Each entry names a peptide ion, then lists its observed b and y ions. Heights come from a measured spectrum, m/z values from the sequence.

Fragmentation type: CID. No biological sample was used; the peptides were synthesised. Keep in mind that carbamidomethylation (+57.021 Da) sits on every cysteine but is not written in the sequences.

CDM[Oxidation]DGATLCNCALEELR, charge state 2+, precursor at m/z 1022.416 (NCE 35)
288.203 <2> (y2)
417.246 <16> (y3)
423.100 <4> (b3)
538.127 <11> (b4)
546.288 <26> (y4)
595.149 <3> (b5)
639.302 <2> (y10++)
659.372 <20> (y5)
666.186 <12> (b6)
725.345 <1> (y12++)
730.409 <15> (y6)
767.233 <9> (b7)
811.369 <1> (y14++)
880.318 <17> (b8)
884.887 <8> (y15++)
890.440 <22> (y7)
1004.483 <92> (y8)
1040.348 <3> (b9)
1154.391 <6> (b10)
1164.514 <100> (y9)
1277.598 <52> (y10)
1314.422 <3> (b11)
1378.645 <64> (y11)
1385.459 <5> (b12)
1449.682 <9> (y12)
1498.543 <9> (b13)
1506.704 <20> (y13)
1621.731 <7> (y14)
1627.586 <6> (b14)
1756.628 <4> (b15)
1768.766 <1> (y15)
1869.712 <9> (b16)

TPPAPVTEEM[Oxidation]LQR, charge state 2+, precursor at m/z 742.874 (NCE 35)
296.160 <4> (b3)
303.178 <2> (y2)
367.198 <25> (b4)
411.195 <1> (y6++)
416.262 <2> (y3)
464.250 <1> (b5)
511.253 <1> (y8++)
559.779 <47> (y9++)
563.297 <8> (y4)
563.319 <8> (b6)
595.298 <3> (y10++)
643.824 <79> (y11++)
664.366 <2> (b7)
692.340 <90> (y5)
692.350 <90> (y12++)
793.409 <3> (b8)
821.382 <6> (y6)
922.430 <22> (y7)
922.452 <22> (b9)
1021.498 <3> (y8)
1069.487 <1> (b10)
1118.551 <100> (y9)
1182.571 <1> (b11)
1189.588 <9> (y10)
1286.641 <66> (y11)
1310.630 <2> (b12)

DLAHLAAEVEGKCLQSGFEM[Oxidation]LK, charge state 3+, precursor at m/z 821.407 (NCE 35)
260.197 <1> (y2)
268.641 <1> (y4++)
300.155 <1> (b3)
311.171 <1> (b6++)
342.175 <1> (y5++)
370.686 <1> (y6++)
407.232 <3> (y3)
411.211 <1> (b8++)
414.202 <1> (y7++)
437.214 <16> (b4)
460.745 <1> (b9++)
478.231 <1> (y8++)
525.267 <1> (b10++)
534.773 <1> (y9++)
536.275 <4> (y4)
550.298 <23> (b5)
614.789 <2> (y10++)
621.336 <18> (b6)
678.836 <6> (y11++)
683.343 <6> (y5)
692.373 <14> (b7)
697.840 <10> (b13++)
707.347 <24> (y12++)
740.365 <19> (y6)
754.382 <6> (b14++)
771.868 <8> (y13++)
818.412 <1> (b15++)
827.397 <10> (y7)
861.928 <4> (b16++)
885.924 <7> (y15++)
890.438 <2> (b17++)
920.484 <13> (b9)
921.442 <40> (y16++)
955.455 <14> (y8)
956.961 <100> (y17++)
963.973 <2> (b18++)
1013.503 <56> (y18++)
1028.494 <8> (b19++)
1049.526 <24> (b10)
1068.539 <10> (y9)
1102.012 <6> (b20++)
1106.548 <7> (b11)
1117.551 <13> (y20++)
1158.554 <5> (b21++)
1174.093 <1> (y21++)
1228.570 <15> (y10)
1234.643 <6> (b12)
1356.665 <1> (y11)
1394.673 <1> (b13)
1413.687 <2> (y12)
1507.757 <1> (b14)
1542.729 <1> (y13)
1635.816 <1> (b15)
1641.797 <1> (y14)
1722.848 <1> (b16)
1770.840 <1> (y15)
1926.938 <1> (b18)

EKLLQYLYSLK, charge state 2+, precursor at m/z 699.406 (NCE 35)
258.145 <7> (b2)
260.197 <5> (y2)
312.192 <4> (y5++)
347.229 <19> (y3)
371.229 <19> (b3)
388.221 <3> (b6++)
484.313 <22> (b4)
510.292 <30> (y4)
514.295 <2> (y8++)
526.295 <30> (b8++)
570.837 <6> (y9++)
612.372 <20> (b5)
623.376 <27> (y5)
626.353 <8> (b10++)
634.884 <31> (y10++)
775.435 <6> (b6)
786.440 <77> (y6)
888.519 <8> (b7)
914.498 <100> (y7)
1027.582 <78> (y8)
1051.582 <14> (b8)
1138.614 <13> (b9)
1140.666 <87> (y9)
1251.698 <12> (b10)
1268.761 <3> (y10)

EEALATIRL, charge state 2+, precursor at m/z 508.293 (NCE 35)
259.092 <6> (b2)
287.190 <1> (y5++)
288.203 <27> (y2)
330.130 <7> (b3)
343.732 <2> (y6++)
379.250 <4> (y7++)
401.287 <31> (y3)
442.745 <35> (b8++)
443.214 <18> (b4)
502.335 <77> (y4)
514.251 <1> (b5)
573.372 <100> (y5)
615.298 <2> (b6)
686.456 <13> (y6)
728.383 <2> (b7)
757.493 <16> (y7)
884.484 <4> (b8)
886.536 <1> (y8)

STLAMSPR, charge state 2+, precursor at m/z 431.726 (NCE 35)
175.119 <4> (y1)
189.087 <30> (b2)
272.172 <12> (y2)
281.144 <1> (y5++)
302.171 <22> (b3)
337.686 <56> (y6++)
359.204 <63> (y3)
373.208 <64> (b4)
388.210 <5> (y7++)
490.244 <100> (y4)
504.249 <36> (b5)
561.281 <93> (y5)
591.281 <10> (b6)
674.365 <92> (y6)
688.333 <1> (b7)
775.413 <1> (y7)

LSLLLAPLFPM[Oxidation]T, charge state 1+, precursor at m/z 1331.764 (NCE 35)
427.292 <1> (b4)
511.222 <6> (y4)
540.376 <2> (b5)
611.413 <4> (b6)
624.306 <1> (y5)
708.465 <1> (b7)
721.359 <85> (y6)
792.396 <20> (y7)
821.549 <5> (b8)
905.480 <4> (y8)
968.618 <100> (b9)
1018.564 <2> (y9)
1065.671 <2> (b10)
1131.648 <2> (y10)
1212.706 <22> (b11)
1218.680 <2> (y11)

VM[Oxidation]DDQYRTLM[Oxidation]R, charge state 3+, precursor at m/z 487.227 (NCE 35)
175.119 <1> (y1)
218.123 <1> (y3++)
247.111 <5> (b2)
268.647 <1> (y4++)
322.154 <1> (y2)
346.697 <1> (y5++)
362.138 <1> (b3)
428.229 <2> (y6++)
435.238 <1> (y3)
462.698 <1> (b7++)
477.165 <3> (b4)
492.258 <3> (y7++)
513.221 <1> (b8++)
536.286 <1> (y4)
549.772 <5> (y8++)
569.763 <1> (b9++)
605.224 <1> (b5)
607.285 <100> (y9++)
643.281 <1> (b10++)
680.803 <52> (y10++)
692.387 <1> (y5)
768.287 <1> (b6)
924.388 <1> (b7)
1025.436 <1> (b8)